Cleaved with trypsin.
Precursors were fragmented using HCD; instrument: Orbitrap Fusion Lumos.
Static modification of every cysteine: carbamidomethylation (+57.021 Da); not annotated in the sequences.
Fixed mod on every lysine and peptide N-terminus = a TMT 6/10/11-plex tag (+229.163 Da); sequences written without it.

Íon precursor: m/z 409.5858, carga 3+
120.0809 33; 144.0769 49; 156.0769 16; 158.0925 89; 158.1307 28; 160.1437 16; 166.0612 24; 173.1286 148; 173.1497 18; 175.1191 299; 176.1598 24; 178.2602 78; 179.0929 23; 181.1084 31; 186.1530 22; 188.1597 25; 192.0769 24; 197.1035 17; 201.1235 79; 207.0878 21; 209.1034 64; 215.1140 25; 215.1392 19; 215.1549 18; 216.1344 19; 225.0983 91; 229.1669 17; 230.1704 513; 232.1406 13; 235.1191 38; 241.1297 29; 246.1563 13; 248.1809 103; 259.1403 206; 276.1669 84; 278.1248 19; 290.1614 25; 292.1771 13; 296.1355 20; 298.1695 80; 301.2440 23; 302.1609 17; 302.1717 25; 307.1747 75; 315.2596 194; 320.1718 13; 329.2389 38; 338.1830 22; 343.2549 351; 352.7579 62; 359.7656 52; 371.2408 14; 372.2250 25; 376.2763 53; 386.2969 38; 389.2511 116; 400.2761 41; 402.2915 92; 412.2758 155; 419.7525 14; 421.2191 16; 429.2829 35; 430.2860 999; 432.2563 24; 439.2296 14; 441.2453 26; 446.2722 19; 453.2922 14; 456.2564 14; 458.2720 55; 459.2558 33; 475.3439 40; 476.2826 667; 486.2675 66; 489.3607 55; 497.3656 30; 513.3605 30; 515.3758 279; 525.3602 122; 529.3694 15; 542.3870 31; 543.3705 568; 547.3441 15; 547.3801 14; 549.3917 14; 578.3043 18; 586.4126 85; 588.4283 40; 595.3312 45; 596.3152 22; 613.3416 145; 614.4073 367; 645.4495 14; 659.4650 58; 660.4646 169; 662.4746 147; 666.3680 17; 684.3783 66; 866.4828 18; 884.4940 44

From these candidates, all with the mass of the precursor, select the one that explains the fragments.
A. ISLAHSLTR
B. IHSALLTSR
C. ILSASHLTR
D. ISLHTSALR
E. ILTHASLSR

Answer: A

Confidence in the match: secure
Matched peaks: 158.0925 [y1-NH3]; 173.1286 [SL-CO internal]; 175.1191 [y1]; 181.1084 [AH-CO internal]; 197.1035 [HS-CO internal]; 201.1235 [SL internal]; 207.0878 [HS-H2O internal]; 209.1034 [AH internal]; 215.1392 [LT internal]; 225.0983 [HS internal]; 230.1704 [tag ion]; 259.1403 [y2-NH3]; 276.1669 [y2]; 278.1248 [AHS-H2O internal]; 296.1355 [AHS internal]; 298.1695 [y5-H2O^2]; 302.1717 [SLT internal]; 307.1747 [y5^2]; 315.2596 [a1]; 320.1718 [HSL-H2O internal]; 338.1830 [HSL internal]; 343.2549 [b1]; 371.2408 [y3-H2O]; 372.2250 [y3-NH3]; 389.2511 [y3]; 402.2915 [a2]; 412.2758 [b2-H2O]; 419.7525 [b6^2]; 430.2860 [b2]; 439.2296 [HSLT internal]; 458.2720 [y4-H2O]; 459.2558 [y4-NH3]; 476.2826 [y4]; 515.3758 [a3]; 525.3602 [b3-H2O]; 543.3705 [b3]; 586.4126 [a4]; 595.3312 [y5-H2O]; 596.3152 [y5-NH3]; 613.3416 [y5]; 614.4073 [b4]; 666.3680 [y6-H2O]; 684.3783 [y6]; 866.4828 [y8-H2O]; 884.4940 [y8]